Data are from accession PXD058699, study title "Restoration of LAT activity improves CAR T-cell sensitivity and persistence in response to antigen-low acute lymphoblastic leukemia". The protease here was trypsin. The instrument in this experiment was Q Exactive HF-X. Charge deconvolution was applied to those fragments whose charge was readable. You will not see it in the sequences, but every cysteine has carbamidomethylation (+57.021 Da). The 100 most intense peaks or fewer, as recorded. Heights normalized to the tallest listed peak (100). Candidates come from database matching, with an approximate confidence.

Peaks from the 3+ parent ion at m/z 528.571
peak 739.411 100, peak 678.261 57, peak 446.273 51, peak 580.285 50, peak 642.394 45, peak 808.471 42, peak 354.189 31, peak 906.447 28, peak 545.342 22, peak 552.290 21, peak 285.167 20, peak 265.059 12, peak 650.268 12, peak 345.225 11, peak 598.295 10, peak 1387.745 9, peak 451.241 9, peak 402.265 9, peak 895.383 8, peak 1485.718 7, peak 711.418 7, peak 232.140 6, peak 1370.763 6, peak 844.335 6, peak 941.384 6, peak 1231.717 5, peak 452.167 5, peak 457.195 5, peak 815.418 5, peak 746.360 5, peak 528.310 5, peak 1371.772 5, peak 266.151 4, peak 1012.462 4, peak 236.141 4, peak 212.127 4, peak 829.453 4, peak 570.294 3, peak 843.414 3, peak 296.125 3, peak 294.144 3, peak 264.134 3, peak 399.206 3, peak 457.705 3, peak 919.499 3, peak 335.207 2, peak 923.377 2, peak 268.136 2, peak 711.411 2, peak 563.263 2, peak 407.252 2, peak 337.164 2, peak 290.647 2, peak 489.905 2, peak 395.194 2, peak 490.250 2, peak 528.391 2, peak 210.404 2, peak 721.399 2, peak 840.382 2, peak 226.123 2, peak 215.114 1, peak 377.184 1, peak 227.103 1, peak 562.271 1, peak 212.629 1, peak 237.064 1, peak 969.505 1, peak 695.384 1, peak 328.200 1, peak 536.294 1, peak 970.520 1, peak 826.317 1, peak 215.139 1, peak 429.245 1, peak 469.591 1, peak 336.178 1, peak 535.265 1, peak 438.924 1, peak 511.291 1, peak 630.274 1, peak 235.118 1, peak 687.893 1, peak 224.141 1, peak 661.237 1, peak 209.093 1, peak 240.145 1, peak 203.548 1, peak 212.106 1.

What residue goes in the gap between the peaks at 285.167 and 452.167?
A difference of 167.000 is observed; it matches serine (S) with phosphorylation, residue mass 166.998.

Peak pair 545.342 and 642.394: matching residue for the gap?
Taking the difference yields 97.052, in agreement with proline (P), residue mass 97.053.

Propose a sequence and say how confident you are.
RQS(+79.97)PEPS(+79.97)PVTLGR
Confidence: high, 99%

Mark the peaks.
- y2, 232.140
- y3, 345.225
- y4, 446.273
- y5, 545.342
- y6, 642.394
- y8, 906.447
- y11++, 650.268
- b2, 285.167
- b3, 452.167
- b5, 678.261
- y2-NH3, 215.114
- y3-NH3, 328.200
- y4-NH3, 429.245
- y7-H3PO4, 711.418
- y8-H3PO4, 808.471
- b3-H3PO4, 354.189
- b4-H3PO4, 451.241
- b4-H3PO4++, 226.123
- b5-H3PO4, 580.285
- b5-NH3, 661.237
- b5-H3PO4++, 290.647
- b7-H3PO4, 844.335
- b8-H3PO4, 941.384
- internal PE-H2O, 209.093
- internal TL, 215.139
- internal PE, 227.103
- internal S(+79.97)P-CO, 237.064
- internal S(+79.97)P, 265.059

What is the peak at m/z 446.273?
m/z 446.273 is due to y4, that is, the last 4 residues (TLGR), charge 1+.

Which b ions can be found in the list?
b2, b3 and b5.

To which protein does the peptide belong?
Bromodomain adjacent to zinc finger domain protein 1A (BAZ1A, Q9NRL2), residues 1411 to 1423.

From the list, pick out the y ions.
y2, y3, y4, y5, y6, y8 and y11.